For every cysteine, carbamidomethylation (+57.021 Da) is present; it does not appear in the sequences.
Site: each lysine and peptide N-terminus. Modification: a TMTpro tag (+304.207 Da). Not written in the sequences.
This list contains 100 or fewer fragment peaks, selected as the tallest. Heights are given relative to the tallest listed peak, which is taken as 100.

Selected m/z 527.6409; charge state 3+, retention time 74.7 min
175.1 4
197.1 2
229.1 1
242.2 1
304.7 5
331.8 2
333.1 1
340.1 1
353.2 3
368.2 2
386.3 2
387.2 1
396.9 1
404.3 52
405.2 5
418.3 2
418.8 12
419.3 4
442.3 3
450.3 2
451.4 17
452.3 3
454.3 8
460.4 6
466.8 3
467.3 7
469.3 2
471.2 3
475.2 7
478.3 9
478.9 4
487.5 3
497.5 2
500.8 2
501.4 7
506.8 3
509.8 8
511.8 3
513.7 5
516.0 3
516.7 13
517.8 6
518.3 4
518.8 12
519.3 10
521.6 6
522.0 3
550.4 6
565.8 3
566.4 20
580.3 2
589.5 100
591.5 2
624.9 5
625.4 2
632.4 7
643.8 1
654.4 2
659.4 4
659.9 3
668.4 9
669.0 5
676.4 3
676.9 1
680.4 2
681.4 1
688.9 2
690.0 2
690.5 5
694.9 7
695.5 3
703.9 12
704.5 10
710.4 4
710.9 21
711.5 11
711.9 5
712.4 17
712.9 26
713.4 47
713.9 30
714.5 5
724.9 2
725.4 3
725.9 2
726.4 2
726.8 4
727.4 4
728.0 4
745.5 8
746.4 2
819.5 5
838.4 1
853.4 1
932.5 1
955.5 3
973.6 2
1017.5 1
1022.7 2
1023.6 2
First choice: FRVELLDASAR (prob. 0.99)
Calculated monoisotopic mass: 1579.9007 Da; Precursor error: +0.1 ppm; Intensity explained: 35%; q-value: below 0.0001; Source protein: Homogentisate 1,2-dioxygenase (hmgA, A0A291Q4I3); Taxon: Streptomyces formicae; Order not shown by the fragments: F1-R2, V3-E4
Peak labels: y1 at 175.1, y4 at 404.3, y5 at 519.3, y6 at 632.4, y7 at 745.5, y9 at 973.6, b4 2+ at 418.8, b7 2+ at 589.5, b8 2+ at 624.9, b9 2+ at 668.4, b10 2+ at 703.9, y4-H2O at 386.3, y9-H2O 2+ at 478.3, b3-NH3 at 690.5, b4-NH3 at 819.5, y4 isotope at 405.2, y7 isotope at 746.4

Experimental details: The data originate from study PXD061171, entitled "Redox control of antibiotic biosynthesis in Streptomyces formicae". Organism: Streptomyces formicae. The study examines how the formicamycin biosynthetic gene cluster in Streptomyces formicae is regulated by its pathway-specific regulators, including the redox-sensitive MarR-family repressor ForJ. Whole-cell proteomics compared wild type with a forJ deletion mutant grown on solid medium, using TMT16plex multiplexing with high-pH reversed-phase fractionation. The sample: material: whole-cell biomass; medium: SFM agar; time: 5 days growth. The enzyme used for digestion was trypsin. Precursors were fragmented using CID; instrument: Orbitrap Eclipse. Low-resolution MS/MS; allow 0.5 m/z on fragment masses.